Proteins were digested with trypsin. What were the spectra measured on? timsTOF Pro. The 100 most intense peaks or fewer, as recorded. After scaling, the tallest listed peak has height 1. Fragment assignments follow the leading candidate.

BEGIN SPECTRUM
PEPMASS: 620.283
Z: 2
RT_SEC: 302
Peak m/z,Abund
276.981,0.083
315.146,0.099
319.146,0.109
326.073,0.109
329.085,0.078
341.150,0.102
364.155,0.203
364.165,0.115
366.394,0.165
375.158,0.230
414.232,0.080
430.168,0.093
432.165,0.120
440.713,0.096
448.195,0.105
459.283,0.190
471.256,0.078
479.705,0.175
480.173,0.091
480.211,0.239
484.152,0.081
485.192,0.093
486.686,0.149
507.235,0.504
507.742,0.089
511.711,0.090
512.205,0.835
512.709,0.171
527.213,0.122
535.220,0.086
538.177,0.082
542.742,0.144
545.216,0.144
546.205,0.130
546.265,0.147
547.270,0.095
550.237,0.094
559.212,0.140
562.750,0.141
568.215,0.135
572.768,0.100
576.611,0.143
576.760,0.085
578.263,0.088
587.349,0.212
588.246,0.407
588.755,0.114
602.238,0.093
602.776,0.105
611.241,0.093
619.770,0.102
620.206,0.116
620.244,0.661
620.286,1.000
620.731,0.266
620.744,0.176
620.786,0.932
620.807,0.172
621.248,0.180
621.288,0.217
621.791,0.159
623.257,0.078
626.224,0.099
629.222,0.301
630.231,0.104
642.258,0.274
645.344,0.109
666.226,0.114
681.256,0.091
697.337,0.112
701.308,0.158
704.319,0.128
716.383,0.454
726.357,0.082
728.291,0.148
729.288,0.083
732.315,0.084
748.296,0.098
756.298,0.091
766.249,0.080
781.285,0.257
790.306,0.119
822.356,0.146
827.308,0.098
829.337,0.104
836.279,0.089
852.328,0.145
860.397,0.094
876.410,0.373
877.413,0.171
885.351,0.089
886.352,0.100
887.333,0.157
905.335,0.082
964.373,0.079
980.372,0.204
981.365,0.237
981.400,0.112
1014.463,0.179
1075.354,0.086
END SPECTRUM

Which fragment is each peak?
- 459.283: y5
- 587.349: y7
- 716.383: y8
- 876.410: y9
- 507.235: y10²⁺
- 364.165: b3
- 781.285: b7
- 852.328: b8
- 980.372: b10
- 562.750: y11-H2O²⁺
- 905.335: b9-H2O
- 620.286: parent²⁺
- 620.786: parent²⁺ isotope
- 621.288: parent²⁺ 2nd isotope
- 621.791: parent²⁺ 3rd isotope
- 877.413: y9 isotope

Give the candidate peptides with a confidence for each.
PEHC[Carbamidomethyl]EGAAAGLK 0.99

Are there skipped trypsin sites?
No missed cleavages.

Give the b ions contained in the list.
b3, b7, b8 and b10.

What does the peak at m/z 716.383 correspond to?
It is y8 at m/z 716.383: the last 8 residues (EGAAAGLK), charge 1+.

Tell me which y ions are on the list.
y5, y7, y8, y9 and y10.